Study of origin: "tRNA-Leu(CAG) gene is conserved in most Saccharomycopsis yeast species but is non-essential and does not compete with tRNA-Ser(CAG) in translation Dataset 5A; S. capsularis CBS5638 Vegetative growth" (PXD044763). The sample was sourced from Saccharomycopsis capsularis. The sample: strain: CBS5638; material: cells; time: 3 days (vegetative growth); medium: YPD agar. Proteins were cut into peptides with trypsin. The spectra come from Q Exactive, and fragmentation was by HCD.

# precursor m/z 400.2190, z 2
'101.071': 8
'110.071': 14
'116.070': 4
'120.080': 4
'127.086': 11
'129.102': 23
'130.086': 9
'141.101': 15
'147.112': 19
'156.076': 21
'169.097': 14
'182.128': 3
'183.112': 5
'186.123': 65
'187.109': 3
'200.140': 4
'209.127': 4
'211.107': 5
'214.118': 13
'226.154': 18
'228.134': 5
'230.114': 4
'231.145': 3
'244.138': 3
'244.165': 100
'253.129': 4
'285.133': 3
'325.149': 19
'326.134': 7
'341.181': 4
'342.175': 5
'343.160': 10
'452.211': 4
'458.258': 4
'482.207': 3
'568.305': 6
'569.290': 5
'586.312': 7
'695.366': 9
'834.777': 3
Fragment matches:
| m/z | ion |
|---|---|
| 244.165 | y2 |
| 186.123 | a2 |
| 129.102 | y1-H2O |
| 147.112 | y1 |
| 325.149 | b3-NH3 |
| 226.154 | y2-H2O |
| 214.118 | b2 |
| 343.160 | int. QVD |
| 130.086 | y1-NH3 |
| 101.071 | immonium Q |
| 586.312 | y5 |
| 568.305 | y5-H2O |
| 569.290 | y5-NH3 |
| 228.134 | int. VQ |
| 342.175 | b3 |
| 200.140 | int. VQ-CO |
| 341.181 | y3-H2O |
| 458.258 | y4 |
Top candidate: NVQVDPK
Reliability: 0.95
Next best: none
Modifications: none | Chemical formula: C34H58N10O12 | Calculated mass: 798.4236 Da | Precursor error: -0.2 ppm | Explained intensity: 69% | Bond coverage: 4 of 6 | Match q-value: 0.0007 | Protein match: Vacuolar protein sorting-associated protein 1 (DASC09_013730, A0AAV5QIS5) | Measured neutral mass: 798.423 Da